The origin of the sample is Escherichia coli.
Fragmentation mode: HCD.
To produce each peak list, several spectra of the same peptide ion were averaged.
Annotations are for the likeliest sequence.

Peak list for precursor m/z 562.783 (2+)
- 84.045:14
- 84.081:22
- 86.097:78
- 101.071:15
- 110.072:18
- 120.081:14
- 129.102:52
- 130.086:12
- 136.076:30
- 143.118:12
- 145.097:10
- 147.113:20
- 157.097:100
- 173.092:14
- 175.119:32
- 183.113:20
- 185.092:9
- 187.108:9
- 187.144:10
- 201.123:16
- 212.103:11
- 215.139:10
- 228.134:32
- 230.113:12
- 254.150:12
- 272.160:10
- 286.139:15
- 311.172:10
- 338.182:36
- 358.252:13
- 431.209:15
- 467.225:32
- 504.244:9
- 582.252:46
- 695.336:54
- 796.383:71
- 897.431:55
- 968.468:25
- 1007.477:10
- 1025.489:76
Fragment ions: 175.119 y1 +R, 338.182 y2 +Y, 467.225 y3 +E, 582.252 y4 +D, 695.336 y5 +L, 796.383 y6 +T, 897.431 y7 +T, 968.468 y8 +A, 1025.489 y9 +G, 157.097 b2 +VG, 228.134 b3 +A, 1007.477 y9-H2O, 504.244 y9-H2O++, 311.172 b4-H2O, 129.102 a2, 145.097 internal-AT-CO, 173.092 internal-AT, 187.144 internal-TL-CO, 212.103 internal-GAT-H2O, 215.139 internal-TL, 230.113 internal-GAT, 431.209 internal-TTLD, 84.045 imm E-H2O, 86.097 imm L/I, 136.076 imm Y
Hits:
* VGATTLDEYR (firm, 99%)
Chemical formula: C48H77N13O18 | Explained intensity: 80% | Bond coverage: 9 of 9 | Species: Escherichia coli